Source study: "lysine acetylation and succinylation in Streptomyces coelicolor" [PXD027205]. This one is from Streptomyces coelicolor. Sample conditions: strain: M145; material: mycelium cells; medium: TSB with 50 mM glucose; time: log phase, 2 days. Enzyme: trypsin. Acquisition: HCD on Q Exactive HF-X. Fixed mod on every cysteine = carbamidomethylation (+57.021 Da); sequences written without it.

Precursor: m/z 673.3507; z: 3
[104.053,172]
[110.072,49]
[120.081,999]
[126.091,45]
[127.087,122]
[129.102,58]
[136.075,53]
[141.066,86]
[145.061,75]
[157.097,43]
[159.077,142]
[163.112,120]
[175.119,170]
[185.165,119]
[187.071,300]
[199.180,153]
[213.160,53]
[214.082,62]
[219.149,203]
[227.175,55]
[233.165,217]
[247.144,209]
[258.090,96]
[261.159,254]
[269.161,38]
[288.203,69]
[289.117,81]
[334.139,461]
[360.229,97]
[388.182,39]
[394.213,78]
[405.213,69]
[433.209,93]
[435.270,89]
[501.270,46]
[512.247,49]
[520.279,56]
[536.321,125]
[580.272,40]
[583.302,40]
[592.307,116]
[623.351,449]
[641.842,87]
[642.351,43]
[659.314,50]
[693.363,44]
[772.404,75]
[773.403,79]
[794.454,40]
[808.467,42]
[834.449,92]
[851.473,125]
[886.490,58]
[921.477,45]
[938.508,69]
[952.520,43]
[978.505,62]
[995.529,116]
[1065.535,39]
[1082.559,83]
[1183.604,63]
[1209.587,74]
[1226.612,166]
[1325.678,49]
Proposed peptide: GEFVFLVGSSGSGK(carb)STFLR - strong, 90%
Modifications: carbamylation on K14; Molecular formula: C91H140N24O28; Precursor error: +1.7 ppm; Intensity explained: 74%; Bond coverage: 16 of 18; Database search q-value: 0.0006; Source protein: Cell division ATP-binding protein FtsE (ftsE, Q9L1S6); Protein's organism: Streptomyces coelicolor; Neutral mass: 2017.030 Da
Fragment matches:
  175.119 y1
  288.203 y2
  435.270 y3
  536.321 y4
  623.351 y5
  794.454 y6
  851.473 y7
  938.508 y8
  995.529 y9
  1082.559 y10
  1226.612 y12
  1325.678 y13
  187.071 b2
  334.139 b3
  433.209 b4
  580.272 b5
  693.363 b6
  834.449 y7-NH3
  921.477 y8-NH3
  978.505 y9-NH3
  1065.535 y10-NH3
  1209.587 y12-NH3
  159.077 a2
  405.213 a4
  129.102 int VG-CO
  145.061 int GS
  157.097 int VG
  185.165 int LV-CO
  213.160 int LV
  219.149 int FV-CO
  233.165 int FL-CO
  247.144 int FV
  261.159 int FL
  289.117 int GSSG
  360.229 int VFL
  394.213 int FVF
  120.081 imm(F)